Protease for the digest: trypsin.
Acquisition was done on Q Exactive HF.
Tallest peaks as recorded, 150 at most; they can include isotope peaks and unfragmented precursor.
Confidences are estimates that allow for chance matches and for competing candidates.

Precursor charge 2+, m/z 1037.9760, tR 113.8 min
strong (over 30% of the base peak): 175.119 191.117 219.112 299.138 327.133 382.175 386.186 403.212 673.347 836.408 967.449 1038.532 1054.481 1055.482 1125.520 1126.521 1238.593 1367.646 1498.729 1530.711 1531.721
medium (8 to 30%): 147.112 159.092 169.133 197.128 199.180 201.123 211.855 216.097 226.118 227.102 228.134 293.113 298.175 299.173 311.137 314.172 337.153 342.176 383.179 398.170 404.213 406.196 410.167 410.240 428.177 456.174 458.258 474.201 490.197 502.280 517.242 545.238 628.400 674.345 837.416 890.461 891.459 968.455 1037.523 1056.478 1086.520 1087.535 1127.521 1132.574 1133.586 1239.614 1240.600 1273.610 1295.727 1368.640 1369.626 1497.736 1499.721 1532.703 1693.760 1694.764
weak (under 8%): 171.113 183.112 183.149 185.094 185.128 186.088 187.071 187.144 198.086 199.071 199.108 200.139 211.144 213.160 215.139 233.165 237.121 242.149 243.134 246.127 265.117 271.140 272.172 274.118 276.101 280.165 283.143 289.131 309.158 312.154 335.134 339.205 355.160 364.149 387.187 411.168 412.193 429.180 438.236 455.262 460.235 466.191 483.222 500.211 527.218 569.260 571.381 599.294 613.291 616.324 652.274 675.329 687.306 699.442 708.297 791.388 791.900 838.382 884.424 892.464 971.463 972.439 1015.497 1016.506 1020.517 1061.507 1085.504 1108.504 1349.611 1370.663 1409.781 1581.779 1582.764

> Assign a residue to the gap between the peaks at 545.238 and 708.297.
Delta = 163.059; match: tyrosine (Y) (residue mass 163.063).

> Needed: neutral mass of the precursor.
By the relation M = (m/z − 1.00728) × 2, M is 2073.937 Da.

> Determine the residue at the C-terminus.
Arginine, i.e. R.

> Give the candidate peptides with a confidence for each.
{"AFYYYELASMYGNVPMR": "firm, 99%"}

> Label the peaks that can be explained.
internal VP-CO 169.133; y1 175.119; internal LA 185.128; a2 191.117; internal VP 197.128; internal EL-CO 215.139; b2 219.112; internal EL 243.134; internal YE-CO 265.117; internal GNV 271.140; internal FY-CO 283.143; y2-NH3 289.131; internal YE 293.113; internal YY-CO 299.138; internal FY 311.137; internal ELA 314.172; internal YY 327.133; internal YGN 335.134; b3 382.175; b3 13C 383.179; y3-NH3 386.186; y3-NH3 13C 387.187; y3 403.212; y3 13C 404.213; internal YEL 406.196; internal YYE 456.174; internal FYY 474.201; internal YYY 490.197; y4 502.280; a4 517.242; b4 545.238; internal YYEL 569.260; y5-NH3 599.294; y5 616.324; y6 673.347; y6 13C 674.345; b5 708.297; y7 836.408; y7 13C 837.416; y14-H2O 2+ 838.382; y8 967.449; y8 13C 968.455; y9 1054.481; y9 13C 1055.482; y9 13C2 1056.478; b9 1108.504; y10 1125.520; y10 13C 1126.521; y10 13C2 1127.521; y11 1238.593; y12 1367.646; y12 13C 1368.640; y13 1530.711; y13 13C 1531.721; y14 1693.760; y14 13C 1694.764

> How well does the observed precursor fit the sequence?
Theory gives m/z 1037.9737; the error is then +2.2 ppm.